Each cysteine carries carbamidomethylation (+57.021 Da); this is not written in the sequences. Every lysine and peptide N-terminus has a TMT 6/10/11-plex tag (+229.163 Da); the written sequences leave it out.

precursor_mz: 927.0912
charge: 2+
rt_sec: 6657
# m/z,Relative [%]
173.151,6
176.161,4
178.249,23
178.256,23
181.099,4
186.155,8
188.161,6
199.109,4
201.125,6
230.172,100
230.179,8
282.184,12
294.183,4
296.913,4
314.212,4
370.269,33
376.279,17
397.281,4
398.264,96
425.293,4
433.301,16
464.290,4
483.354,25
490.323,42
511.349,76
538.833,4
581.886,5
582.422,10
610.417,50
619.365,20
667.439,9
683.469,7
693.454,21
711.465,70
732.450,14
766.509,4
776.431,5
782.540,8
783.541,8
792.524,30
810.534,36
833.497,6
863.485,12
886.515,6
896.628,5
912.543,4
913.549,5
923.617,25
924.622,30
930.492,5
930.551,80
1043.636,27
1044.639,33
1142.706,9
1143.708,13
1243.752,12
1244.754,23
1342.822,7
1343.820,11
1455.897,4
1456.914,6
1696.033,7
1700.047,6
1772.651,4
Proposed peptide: PAIVTVLPTLEGGK (0.99)
PTMs: only the fixed ones
Molecular formula: C80[13C]8H151N17[15N]2O23
Mass error: +12.9 ppm
Explained intensity: 79%
Backbone bonds with an ion: 12 of 13
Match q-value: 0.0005
Neutral mass: 1852.168 Da
Order not fixed by the main ion series: P1-A2
Peak annotations: 181.099: int PT-18, 199.109: int PT, 201.125: int VT, 230.172: whole tag, 314.212: int IVT, 370.269: a2, 376.279: y1, 398.264: b2, 433.301: y2, 483.354: a3, 490.323: y3, 511.349: b3, 582.422: a4, 610.417: b4, 619.365: y4, 683.469: a5, 693.454: b5-18, 711.465: b5, 732.450: y5, 782.540: a6, 783.541: a6 M+1, 792.524: b6-18, 810.534: b6, 833.497: y6, 912.543: y7-18, 913.549: y7-18 M+1, 923.617: b7, 930.551: y7, 1043.636: y8, 1044.639: y8 M+1, 1142.706: y9, 1243.752: y10, 1342.822: y11, 1343.820: y11 M+1, 1455.897: y12

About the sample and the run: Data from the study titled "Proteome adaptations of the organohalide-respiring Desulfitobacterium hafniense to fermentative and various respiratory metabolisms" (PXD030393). Species sampled: Desulfitobacterium hafniense DCB-2. Sample conditions: strain: DCB-2; material: cells; extract: OFF-Gel peptide fraction; fraction: 07. Digestion of the proteins employed trypsin. The instrument was Orbitrap Fusion Lumos, and the fragmentation method was HCD.